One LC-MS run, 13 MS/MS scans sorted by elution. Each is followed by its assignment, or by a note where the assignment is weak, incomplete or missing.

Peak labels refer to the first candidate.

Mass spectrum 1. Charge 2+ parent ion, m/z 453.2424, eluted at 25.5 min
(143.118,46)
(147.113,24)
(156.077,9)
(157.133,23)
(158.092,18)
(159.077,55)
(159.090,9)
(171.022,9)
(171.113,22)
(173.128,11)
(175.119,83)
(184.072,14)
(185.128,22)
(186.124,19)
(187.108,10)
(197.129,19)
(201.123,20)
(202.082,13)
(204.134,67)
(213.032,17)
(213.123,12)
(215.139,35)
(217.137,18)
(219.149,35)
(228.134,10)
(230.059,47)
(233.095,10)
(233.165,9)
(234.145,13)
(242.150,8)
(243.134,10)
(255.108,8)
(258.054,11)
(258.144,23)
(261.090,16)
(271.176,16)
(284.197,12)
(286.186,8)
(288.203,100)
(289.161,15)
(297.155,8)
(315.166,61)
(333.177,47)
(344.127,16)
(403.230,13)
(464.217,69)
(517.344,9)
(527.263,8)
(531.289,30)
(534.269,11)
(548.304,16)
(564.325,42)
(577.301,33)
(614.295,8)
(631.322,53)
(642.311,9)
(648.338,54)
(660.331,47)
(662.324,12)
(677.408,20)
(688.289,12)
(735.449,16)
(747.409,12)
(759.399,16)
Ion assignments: 464.217 (y4), 204.134 (y2), 315.166 (y3-H2O), 159.077 (b2), 648.338 (y6), 333.177 (y3), 577.301 (y5), 147.113 (y1), 258.144 (b3), 186.124 (y2-H2O), 747.409 (y7), 284.197 (int. VAI), 187.108 (y2-NH3), 242.150 (int. AVA)
Sequences that fit:
* SAVAIMEGK - high, 99%
Mods: none; Peptide ends: one end was not made by the enzyme

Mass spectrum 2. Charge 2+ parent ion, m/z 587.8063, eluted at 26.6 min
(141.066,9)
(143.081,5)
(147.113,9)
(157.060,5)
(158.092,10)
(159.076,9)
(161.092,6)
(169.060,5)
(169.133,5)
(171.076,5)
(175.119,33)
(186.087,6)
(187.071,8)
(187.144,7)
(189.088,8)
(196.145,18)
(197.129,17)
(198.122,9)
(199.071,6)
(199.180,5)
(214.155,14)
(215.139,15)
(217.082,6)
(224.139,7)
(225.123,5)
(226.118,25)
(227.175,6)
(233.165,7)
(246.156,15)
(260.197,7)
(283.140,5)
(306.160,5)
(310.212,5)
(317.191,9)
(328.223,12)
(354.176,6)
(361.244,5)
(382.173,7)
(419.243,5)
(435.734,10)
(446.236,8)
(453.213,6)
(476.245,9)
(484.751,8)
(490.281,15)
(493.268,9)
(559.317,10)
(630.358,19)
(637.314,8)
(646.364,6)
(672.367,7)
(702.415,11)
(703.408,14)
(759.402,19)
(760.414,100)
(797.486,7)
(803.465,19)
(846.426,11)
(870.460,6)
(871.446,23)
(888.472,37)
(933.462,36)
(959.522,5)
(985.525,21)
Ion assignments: 933.462 (y9), 175.119 (y1), 759.402 (y7), 630.358 (y6), 246.156 (y2), 214.155 (a2), 846.426 (y8), 559.317 (y5), 158.092 (y1-NH3), 317.191 (y3), 446.236 (y4), 224.139 (b2-H2O), 225.123 (b2-NH3)
Sequences that fit:
* QLSSEALEAAR - high, 99%
Mods: none; Peptide ends: one end was not made by the enzyme

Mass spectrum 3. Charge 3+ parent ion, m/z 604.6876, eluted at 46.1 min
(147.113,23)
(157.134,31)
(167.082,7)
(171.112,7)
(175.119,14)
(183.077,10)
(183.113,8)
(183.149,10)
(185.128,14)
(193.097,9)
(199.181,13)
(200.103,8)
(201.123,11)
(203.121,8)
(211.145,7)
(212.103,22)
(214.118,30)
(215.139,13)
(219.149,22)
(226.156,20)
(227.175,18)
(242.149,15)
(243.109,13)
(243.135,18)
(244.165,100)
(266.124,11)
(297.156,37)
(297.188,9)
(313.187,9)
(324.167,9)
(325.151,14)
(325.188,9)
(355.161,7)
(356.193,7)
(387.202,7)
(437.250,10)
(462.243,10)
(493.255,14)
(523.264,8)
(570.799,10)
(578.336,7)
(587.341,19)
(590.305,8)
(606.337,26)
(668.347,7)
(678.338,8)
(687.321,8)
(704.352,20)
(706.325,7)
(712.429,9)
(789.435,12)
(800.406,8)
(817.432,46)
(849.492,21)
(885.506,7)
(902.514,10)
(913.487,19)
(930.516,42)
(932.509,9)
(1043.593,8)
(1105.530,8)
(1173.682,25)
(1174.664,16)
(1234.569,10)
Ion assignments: 244.165 (y2), 157.134 (a2), 214.118 (int. GGV), 1173.682 (y10), 147.113 (y1), 849.492 (y7), 226.156 (y2-H2O), 704.352 (int. PNIHQN), 587.341 (y10++), 493.255 (int. NIHQ), 185.128 (b2), 243.109 (int. QGG), 462.243 (int. PNIH), 313.187 (b3), 712.429 (y6), 325.188 (int. LPN), 590.305 (int. PNIHQ), 356.193 (int. QNL)
Sequences that fit:
* IAQGGVLPNIHQNLLPK - fairly high, 90%
Mods: none; Peptide ends: one end was not made by the enzyme

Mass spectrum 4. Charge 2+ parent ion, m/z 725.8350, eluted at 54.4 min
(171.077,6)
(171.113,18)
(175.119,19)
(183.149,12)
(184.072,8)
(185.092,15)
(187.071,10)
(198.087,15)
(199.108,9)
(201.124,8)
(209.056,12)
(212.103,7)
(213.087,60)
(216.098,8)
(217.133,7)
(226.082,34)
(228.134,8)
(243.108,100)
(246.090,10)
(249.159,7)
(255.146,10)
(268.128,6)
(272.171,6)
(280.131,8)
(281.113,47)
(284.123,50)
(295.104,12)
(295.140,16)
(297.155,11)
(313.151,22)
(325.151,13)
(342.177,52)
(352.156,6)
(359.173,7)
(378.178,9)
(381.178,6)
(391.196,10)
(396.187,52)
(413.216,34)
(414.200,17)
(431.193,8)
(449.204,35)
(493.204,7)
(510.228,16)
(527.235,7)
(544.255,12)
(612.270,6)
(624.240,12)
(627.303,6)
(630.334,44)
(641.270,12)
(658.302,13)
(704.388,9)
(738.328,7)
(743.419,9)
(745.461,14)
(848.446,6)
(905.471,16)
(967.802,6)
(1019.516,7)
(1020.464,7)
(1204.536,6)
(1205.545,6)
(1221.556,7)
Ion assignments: 243.108 (b2), 342.177 (b3), 396.187 (b4-NH3), 281.113 (y2), 413.216 (b4), 226.082 (b2-NH3), 313.151 (int. NPT), 414.200 (int. PTNT), 295.140 (int. NPT-H2O), 658.302 (b6), 325.151 (b3-NH3), 544.255 (b5), 641.270 (b6-NH3), 738.328 (b7-NH3)
Sequences that fit:
* NQVAMNPTNTVFD - high, 99%
Mods: none; Peptide ends: one end was not made by the enzyme

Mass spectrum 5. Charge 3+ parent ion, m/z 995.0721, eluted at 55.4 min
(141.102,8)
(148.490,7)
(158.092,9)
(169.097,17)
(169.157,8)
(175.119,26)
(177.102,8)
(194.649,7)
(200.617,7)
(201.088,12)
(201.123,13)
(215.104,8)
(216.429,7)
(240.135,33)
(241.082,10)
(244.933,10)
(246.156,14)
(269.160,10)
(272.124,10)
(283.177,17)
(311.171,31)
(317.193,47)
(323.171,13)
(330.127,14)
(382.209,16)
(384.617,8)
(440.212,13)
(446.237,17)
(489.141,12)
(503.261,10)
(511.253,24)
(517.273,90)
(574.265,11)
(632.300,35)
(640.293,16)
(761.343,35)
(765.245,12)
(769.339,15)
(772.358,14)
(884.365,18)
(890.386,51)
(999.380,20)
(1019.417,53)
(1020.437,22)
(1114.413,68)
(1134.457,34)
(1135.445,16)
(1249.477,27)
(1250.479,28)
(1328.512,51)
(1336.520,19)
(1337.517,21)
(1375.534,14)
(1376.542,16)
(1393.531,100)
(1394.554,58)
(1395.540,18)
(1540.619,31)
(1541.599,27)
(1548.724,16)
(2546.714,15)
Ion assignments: 1393.531 (y13), 517.273 (y5), 1114.413 (b11), 890.386 (y8), 1328.512 (b13), 317.193 (y3), 632.300 (y6), 761.343 (y7), 1134.457 (y10), 240.135 (b3), 311.171 (b4), 1540.619 (y14), 1250.479 (y11 isotope), 1249.477 (y11), 175.119 (y1), 511.253 (b6), 1337.517 (y12 isotope), 1336.520 (y12), 884.365 (b9), 446.237 (y4), 169.097 (b2), 283.177 (a4), 640.293 (b7), 382.209 (b5), 1376.542 (y13-H2O isotope), 769.339 (b8), 1375.534 (y13-H2O), 246.156 (y2), 440.212 (int. PAAAE), 201.088 (int. AE), 272.124 (int. AAE), 158.092 (y1-NH3), 215.104 (int. DV), 141.102 (a2)
Sequences that fit:
* APAAAEEEDDDVDLFGSDDEEEDAEAAR with an M+2 precursor - high, 99%
Mods: none

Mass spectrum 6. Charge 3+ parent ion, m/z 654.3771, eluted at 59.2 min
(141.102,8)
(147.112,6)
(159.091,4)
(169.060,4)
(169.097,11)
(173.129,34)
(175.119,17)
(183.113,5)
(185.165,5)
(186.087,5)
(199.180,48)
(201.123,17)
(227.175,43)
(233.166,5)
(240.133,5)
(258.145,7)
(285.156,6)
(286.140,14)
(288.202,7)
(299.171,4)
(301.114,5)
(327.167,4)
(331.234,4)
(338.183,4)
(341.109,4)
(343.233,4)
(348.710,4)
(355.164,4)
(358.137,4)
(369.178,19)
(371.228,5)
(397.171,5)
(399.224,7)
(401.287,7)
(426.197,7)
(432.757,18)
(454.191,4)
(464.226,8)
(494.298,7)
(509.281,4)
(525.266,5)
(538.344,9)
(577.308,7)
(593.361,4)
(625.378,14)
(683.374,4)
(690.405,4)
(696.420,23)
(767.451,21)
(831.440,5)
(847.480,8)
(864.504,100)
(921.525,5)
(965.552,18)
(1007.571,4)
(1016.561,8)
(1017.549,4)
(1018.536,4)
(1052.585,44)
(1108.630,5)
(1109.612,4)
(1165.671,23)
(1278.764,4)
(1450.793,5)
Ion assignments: 864.504 (y8), 199.180 (a2), 1052.585 (y10), 227.175 (b2), 173.129 (int. LS-CO), 696.420 (y6), 1165.671 (y11), 767.451 (y7), 432.757 (y8++), 965.552 (y9), 201.123 (int. LS), 175.119 (y1), 625.378 (y5), 286.140 (int. N[+0.9840]GI), 169.097 (int. PA), 538.344 (y4), 141.102 (int. PA-CO), 847.480 (y8-NH3), 464.226 (int. PAASH), 288.202 (y2), 399.224 (int. N[+0.9840]GIL), 494.298 (b5-NH3), 577.308 (int. PAASHI), 401.287 (y3), 285.156 (int. VGQ), 240.133 (int. PAA), 301.114 (int. GQN[+0.9840]), 186.087 (int. GQ), 183.113 (int. LS-H2O), 371.228 (int. GILS), 1450.793 (y14), 348.710 (y6++), 338.183 (int. SHI), 358.137 (int. GQN[+0.9840]G), 683.374 (b7), 327.167 (int. PAAS), 1278.764 (y12)
Sequences that fit:
* LLVGQN[+0.9840]GILSTPAASHIIR - fairly high, 90%
Mods: deamidation on N6

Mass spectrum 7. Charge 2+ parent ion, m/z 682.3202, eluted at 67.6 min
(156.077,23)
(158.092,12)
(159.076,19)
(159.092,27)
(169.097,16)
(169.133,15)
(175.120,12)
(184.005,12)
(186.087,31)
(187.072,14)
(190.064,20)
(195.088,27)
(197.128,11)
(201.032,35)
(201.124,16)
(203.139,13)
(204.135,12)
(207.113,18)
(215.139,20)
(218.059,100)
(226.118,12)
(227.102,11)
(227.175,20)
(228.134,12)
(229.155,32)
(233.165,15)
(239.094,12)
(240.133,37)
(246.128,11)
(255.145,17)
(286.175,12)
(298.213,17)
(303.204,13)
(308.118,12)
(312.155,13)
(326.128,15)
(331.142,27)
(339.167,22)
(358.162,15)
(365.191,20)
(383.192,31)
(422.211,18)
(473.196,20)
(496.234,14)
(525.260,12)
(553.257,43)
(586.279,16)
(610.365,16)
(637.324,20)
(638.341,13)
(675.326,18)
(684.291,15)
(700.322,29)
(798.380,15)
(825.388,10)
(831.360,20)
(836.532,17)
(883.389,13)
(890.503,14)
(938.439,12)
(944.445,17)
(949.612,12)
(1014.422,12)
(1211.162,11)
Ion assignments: 218.059 (b2), 331.142 (b3), 190.064 (a2), 675.326 (y6), 203.139 (y2), 883.389 (b9), 1014.422 (b10)
Sequences that fit:
* GC[+57.0215]LMGGIHGMFLA - high, 99%
Mods: carbamidomethylation on C2; Peptide ends: one end was not made by the enzyme

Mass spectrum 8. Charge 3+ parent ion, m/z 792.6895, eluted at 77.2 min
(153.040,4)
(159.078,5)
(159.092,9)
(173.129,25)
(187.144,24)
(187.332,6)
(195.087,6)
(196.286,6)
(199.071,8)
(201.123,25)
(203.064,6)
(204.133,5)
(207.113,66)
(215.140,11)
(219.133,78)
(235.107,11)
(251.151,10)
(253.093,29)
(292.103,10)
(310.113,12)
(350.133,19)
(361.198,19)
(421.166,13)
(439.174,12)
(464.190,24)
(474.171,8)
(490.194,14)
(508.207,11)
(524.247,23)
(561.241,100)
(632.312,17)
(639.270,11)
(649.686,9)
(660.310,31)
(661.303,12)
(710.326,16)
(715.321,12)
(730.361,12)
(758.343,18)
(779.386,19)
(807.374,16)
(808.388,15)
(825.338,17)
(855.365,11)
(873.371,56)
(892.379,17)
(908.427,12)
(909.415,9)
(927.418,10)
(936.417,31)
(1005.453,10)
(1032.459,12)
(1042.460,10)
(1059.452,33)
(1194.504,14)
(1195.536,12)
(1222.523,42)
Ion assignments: 561.241 (int. PPGHGD), 219.133 (y2), 207.113 (a2), 873.371 (b8), 1222.523 (b10), 1059.452 (b9), 201.123 (y2-H2O), 464.190 (int. PGHGD), 350.133 (b3), 758.343 (b7), 490.194 (b5-H2O), 310.113 (int. HGD), 439.174 (int. HDW), 855.365 (b8-H2O), 235.107 (b2), 508.207 (b5), 159.092 (W immonium)
Sequences that fit:
* SFDSALHDWYPPGHGDVFESL - fairly high, 90%
Mods: none; Peptide ends: one end was not made by the enzyme

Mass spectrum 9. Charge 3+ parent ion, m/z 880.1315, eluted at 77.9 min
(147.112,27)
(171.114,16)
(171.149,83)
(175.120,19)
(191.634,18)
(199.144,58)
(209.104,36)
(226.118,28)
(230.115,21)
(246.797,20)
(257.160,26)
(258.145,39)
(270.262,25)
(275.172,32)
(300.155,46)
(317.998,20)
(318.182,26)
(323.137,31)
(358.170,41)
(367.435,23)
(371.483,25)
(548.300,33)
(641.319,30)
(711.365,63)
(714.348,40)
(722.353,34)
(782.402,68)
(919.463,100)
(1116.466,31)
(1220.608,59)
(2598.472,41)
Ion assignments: 919.463 (y8), 171.149 (a2), 782.402 (y7), 711.365 (y6), 1220.608 (y11), 199.144 (b2), 300.155 (int. IEG), 358.170 (int. NDK), 258.145 (y2-NH3), 209.104 (int. HA), 548.300 (y5), 275.172 (y2), 147.112 (y1), 257.160 (y2-H2O), 318.182 (int. FGI), 171.114 (int. GI)
Sequences that fit:
* VVNDKFGIIEGLMTTVHAYTATQK with an M+2 precursor - fairly high, 90%
Mods: none

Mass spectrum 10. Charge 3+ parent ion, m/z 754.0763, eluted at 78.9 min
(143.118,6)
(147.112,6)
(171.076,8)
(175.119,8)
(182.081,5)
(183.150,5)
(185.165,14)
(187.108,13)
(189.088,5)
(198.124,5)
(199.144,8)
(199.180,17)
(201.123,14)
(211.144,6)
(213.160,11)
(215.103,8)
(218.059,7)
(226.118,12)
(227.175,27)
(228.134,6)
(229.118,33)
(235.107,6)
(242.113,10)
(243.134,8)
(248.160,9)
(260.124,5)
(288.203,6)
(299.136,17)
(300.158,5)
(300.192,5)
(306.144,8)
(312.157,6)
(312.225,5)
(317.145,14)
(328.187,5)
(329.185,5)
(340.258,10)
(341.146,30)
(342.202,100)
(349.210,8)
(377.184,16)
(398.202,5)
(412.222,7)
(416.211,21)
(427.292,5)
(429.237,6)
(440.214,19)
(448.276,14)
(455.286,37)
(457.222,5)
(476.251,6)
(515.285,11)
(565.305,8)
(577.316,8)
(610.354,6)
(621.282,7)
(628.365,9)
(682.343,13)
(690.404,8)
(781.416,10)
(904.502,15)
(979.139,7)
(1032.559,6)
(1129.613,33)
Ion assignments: 342.202 (int. VLE), 1129.613 (y10), 341.146 (int. PQD), 416.211 (b4), 440.214 (int. PQDV), 299.136 (b3-H2O), 904.502 (y8), 448.276 (y4), 317.145 (b3), 682.343 (int. PQDVLE), 515.285 (b5), 242.113 (int. SAT-H2O), 628.365 (b6), 248.160 (y2), 690.404 (y6), 577.316 (y5), 565.305 (y10++), 171.076 (b2-H2O), 349.210 (y3), 1032.559 (y9), 610.354 (b6-H2O), 147.112 (y1), 328.187 (int. DVL), 312.225 (int. VVL), 189.088 (b2), 398.202 (b4-H2O), 260.124 (int. SAT)
Sequences that fit:
* STQVVLLSATMPQDVLEVTTK - high, 99%
Mods: none; Peptide ends: one end was not made by the enzyme

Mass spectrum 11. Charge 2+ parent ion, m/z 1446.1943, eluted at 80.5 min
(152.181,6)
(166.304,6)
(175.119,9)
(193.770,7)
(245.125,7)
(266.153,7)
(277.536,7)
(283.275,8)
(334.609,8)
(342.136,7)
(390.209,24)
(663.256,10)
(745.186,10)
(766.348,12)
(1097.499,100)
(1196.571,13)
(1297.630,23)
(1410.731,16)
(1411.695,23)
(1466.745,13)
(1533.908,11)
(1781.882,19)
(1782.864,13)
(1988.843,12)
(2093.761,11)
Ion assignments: 1097.499 (y9), 390.209 (y3), 1297.630 (y11), 1196.571 (y10), 1782.864 (y16), 766.348 (y6), 663.256 (b6-H2O), 175.119 (y1)
Sequences that fit:
* ETAESYLGGTVSN[+0.9840]AVITVPAYFNDSQR with an M+1 precursor - medium, 70%
* ETAESYLGGTVSNAVITVPAYFNDSQR with an M+2 precursor - very low, 20%

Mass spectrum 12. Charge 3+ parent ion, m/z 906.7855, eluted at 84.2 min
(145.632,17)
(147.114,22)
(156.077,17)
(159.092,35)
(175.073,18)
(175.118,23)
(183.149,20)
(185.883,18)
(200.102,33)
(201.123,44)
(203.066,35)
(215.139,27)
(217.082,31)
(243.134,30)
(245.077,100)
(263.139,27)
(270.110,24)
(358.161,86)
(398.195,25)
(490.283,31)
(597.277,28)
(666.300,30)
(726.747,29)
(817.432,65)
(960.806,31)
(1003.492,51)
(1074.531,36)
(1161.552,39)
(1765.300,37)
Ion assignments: 245.077 (b2), 358.161 (b3), 817.432 (y6), 1003.492 (y8), 201.123 (int. LS), 1161.552 (y10), 1074.531 (y9), 217.082 (a2), 243.134 (int. EL), 215.139 (int. EL-CO), 175.118 (y1)
Sequences that fit:
* DELILSGNSLEAVSQSAADIQQIC[+57.0215]R with an M+1 precursor - fairly high, 90%
Mods: carbamidomethylation on C24

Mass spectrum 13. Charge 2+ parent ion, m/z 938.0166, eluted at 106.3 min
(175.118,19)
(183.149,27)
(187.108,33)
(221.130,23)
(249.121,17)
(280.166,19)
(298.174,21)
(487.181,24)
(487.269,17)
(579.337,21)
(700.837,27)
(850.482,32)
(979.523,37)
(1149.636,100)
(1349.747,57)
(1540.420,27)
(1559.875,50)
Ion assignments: 1149.636 (y11), 1349.747 (y13), 1559.875 (y15), 979.523 (y9), 187.108 (a2), 850.482 (y8), 298.174 (int. VTP), 175.118 (y1), 280.166 (int. VTP-H2O)
Sequences that fit:
* DVTPLSLGIETLGGVFTR - fairly high, 90%
Mods: none; Peptide ends: one end was not made by the enzyme

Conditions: Sample origin: Madurella mycetomatis. Conditions of this sample: strain: MM55; material: mycelia; treatment: iron limitation; time: 7 days; medium: iron-deplete yeast nitrogen base with glucose and glutamine, pH 6.5; extract: SDS lysate, FASP tryptic digest. Proteins were digested with trypsin. For these measurements the instrument was Q Exactive and fragmentation was done by HCD.